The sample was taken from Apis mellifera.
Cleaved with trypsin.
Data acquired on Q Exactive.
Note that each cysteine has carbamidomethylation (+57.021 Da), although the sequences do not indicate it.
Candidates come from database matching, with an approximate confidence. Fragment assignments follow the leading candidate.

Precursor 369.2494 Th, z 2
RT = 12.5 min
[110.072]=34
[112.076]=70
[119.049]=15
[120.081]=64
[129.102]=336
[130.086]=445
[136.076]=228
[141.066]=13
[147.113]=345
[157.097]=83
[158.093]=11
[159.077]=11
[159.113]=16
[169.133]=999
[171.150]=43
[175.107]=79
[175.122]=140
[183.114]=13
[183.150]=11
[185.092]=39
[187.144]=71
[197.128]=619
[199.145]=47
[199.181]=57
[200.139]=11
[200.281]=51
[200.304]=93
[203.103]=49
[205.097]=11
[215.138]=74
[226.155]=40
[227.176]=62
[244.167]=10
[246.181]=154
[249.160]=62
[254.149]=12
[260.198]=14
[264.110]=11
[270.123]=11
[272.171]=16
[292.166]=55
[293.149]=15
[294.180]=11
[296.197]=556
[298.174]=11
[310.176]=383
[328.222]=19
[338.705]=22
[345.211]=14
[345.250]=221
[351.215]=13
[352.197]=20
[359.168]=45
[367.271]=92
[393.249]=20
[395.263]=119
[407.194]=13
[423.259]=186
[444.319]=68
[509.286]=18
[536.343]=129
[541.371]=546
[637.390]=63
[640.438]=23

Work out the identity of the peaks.
a2+ at 169.133, b2+ at 197.128, int(VPV) at 296.197, y5+ at 541.371, y1-NH3+ at 130.086, y1+ at 147.113, y1-H2O+ at 129.102, y3+ at 345.250, y2+ at 246.181, int(VPVV) at 395.263, y4+ at 444.319, int(VV) at 199.145, int(VV-CO) at 171.150, y6+ at 640.438, b4+ at 393.249, y3-NH3+ at 328.222, b3+ at 294.180

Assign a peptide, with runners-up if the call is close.
1. PVPVVVK, confident

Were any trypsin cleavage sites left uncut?
None were missed.